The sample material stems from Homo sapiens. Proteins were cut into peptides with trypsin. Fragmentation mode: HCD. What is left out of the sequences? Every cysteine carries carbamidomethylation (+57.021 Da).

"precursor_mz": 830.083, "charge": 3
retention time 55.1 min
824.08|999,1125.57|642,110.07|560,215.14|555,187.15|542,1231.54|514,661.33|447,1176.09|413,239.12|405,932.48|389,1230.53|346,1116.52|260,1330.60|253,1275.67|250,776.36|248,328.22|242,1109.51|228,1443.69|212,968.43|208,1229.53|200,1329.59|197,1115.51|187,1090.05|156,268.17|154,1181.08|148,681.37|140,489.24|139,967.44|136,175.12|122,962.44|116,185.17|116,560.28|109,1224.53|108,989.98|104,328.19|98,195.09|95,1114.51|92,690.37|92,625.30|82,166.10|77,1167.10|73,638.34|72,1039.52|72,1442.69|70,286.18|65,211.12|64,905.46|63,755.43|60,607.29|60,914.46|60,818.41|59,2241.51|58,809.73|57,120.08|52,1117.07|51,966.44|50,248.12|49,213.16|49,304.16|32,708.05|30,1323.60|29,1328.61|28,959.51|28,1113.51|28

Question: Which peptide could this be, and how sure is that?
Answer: HTATVDGRTILVDFWDTAGQER (0.99)

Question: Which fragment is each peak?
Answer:
110.07 Imm-H
120.08 Imm-F
175.12 y1
185.17 internal-LV-28
187.15 internal-TI-28
211.12 a2
213.16 internal-LV
215.14 internal-TI
239.12 b2
304.16 y2
328.19 internal-LVD
328.22 internal-TIL
489.24 y4
560.28 y5
607.29 b6-18
625.30 b6
661.33 y6
681.37 b13-18^2
690.37 b13^2
776.36 y7
824.08 precursor-18^3
905.46 b16-18^2
914.46 b16^2
932.48 y16^2
962.44 y8
989.98 y17^2
1039.52 y18^2
1090.05 y19^2
1109.51 y9
1125.57 y20^2
1167.10 y21-18^2
1176.09 y21^2
1224.53 y10
1323.60 y11

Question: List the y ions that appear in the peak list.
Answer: y1, y2, y4, y5, y6, y7, y8, y9, y10, y11, y16, y17, y18, y19, y20 and y21.